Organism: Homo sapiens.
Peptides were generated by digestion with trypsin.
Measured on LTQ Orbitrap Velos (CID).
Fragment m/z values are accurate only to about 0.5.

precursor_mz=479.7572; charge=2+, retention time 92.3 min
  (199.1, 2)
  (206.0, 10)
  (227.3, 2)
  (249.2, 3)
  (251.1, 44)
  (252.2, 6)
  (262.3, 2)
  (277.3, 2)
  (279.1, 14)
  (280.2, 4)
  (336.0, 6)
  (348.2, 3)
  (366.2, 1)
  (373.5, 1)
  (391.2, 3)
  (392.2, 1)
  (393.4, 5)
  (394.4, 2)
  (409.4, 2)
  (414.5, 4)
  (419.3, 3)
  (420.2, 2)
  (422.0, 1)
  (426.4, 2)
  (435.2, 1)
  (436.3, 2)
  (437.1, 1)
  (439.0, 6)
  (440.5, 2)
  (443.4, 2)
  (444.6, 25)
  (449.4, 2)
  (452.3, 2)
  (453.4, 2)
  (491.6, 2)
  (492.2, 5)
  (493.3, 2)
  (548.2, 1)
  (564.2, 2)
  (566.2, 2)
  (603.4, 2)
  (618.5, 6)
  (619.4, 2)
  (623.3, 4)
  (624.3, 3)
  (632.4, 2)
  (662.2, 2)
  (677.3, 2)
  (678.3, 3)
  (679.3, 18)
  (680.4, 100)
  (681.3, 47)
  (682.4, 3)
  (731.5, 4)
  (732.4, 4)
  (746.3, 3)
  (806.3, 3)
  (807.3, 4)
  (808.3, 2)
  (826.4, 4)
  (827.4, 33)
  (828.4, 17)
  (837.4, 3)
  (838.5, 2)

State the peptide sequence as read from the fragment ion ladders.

Since the precursor at m/z 479.7572 has charge 2+, its neutral mass is 957.500 Da.

y ladder, read from the C-terminal end, beginning with water plus a proton (19.018):
y(n) 393.4: +374.4 = a stretch that the mass alone does not identify
y(n) 492.2: +98.8 = V
y(n) 623.3: +131.1 = M
y(n) 680.4: +57.1 = G
y(n) 827.4: +147.0 = F
MH+ minus the last y ion: 131.1 = M

From the N-terminus, the b series, with one proton (1.007) as its origin:
b2 279.1: +278.1 = perhaps D + Y, or F + M, or M + M(+15.99) (order unknown)
b3 336.0: +56.9 = G
b(n) 679.3: +343.3 = a stretch that the mass alone does not identify
Delta mass, final b ion to full peptide (MH+ minus water): 261.2 = perhaps C(+57.02) + T, or F + N, or M(+15.99) + N (order unknown)

The complement of y 393.4 lies 113.2 from b 679.3: L/I

Partial sequence: MFGMVL<261.2>. Read L as L or I.

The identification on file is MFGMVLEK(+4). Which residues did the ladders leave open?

- EK(+4): calculated 261.163, observed 261.2
The whole peptide comes to 957.497 Da, against 957.500 measured.

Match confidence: very high
Explained peaks: y3 (393.4), y4 (492.2), y5 (623.3), y6 (680.4), y7 (827.4), b2 (279.1), b3 (336.0), b6 (679.3), a2 (251.1), y4 M+1 (493.3), y6 M+1 (681.3), y7 M+1 (828.4)